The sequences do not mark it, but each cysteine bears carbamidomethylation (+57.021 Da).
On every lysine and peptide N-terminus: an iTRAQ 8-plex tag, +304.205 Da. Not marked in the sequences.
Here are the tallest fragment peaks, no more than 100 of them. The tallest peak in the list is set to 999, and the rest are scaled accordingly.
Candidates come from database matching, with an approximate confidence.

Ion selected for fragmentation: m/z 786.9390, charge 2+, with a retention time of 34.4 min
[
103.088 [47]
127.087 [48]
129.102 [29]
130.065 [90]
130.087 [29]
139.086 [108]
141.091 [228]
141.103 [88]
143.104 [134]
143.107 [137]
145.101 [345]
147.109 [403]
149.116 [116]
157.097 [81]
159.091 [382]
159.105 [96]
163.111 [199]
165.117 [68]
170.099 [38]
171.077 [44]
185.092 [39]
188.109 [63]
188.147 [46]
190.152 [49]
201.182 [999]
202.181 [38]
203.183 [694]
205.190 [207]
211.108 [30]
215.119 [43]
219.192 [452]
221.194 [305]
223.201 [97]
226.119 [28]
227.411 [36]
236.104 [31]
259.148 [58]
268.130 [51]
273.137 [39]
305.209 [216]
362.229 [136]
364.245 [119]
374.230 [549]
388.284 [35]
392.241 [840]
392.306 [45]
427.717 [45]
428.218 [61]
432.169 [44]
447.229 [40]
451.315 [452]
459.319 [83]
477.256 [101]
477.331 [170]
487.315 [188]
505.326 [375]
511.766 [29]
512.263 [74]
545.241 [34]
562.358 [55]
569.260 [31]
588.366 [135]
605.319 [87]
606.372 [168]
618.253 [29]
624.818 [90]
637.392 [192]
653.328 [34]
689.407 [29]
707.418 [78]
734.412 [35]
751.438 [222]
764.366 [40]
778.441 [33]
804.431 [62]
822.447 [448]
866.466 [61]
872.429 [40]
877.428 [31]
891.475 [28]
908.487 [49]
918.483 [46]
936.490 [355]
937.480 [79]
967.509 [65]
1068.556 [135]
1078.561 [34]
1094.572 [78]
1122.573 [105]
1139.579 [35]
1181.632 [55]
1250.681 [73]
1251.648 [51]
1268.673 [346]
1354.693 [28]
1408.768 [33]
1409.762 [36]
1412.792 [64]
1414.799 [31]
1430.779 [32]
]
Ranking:
* SITTDNWK	near certain
Modified residues: only the fixed ones
Chemical formula: C56[13C]14H113N17[15N]2O21
Calculated mass: 1571.8769 Da
Share of listed intensity explained: 38%
Cleavages seen: 7 of 7
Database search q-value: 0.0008
Measured neutral mass: 1571.863 Da
Peaks accounted for:
  159.09 immonium W
  305.21 cleaved tag
  364.25 a1
  392.24 b1
  432.17 internal TTDN
  451.32 y1
  477.33 a2
  487.32 b2-H2O
  505.33 b2
  588.37 b3-H2O
  606.37 b3
  637.39 y2
  689.41 b4-H2O
  707.42 b4
  734.41 y3-NH3
  751.44 y3
  804.43 b5-H2O
  822.45 b5
  866.47 y4
  908.49 a6
  918.48 b6-H2O
  936.49 b6
  967.51 y5
  1068.56 y6
  1094.57 a7
  1122.57 b7
  1181.63 y7

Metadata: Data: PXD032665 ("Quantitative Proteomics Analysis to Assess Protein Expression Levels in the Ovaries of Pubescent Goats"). The sample was sourced from Capra hircus. Sample conditions: strain: Anhui white goat; material: ovary; itraq mix: prepubertal and pubertal ovaries. The digest was prepared with trypsin. Instrument for these spectra: Q Exactive HF.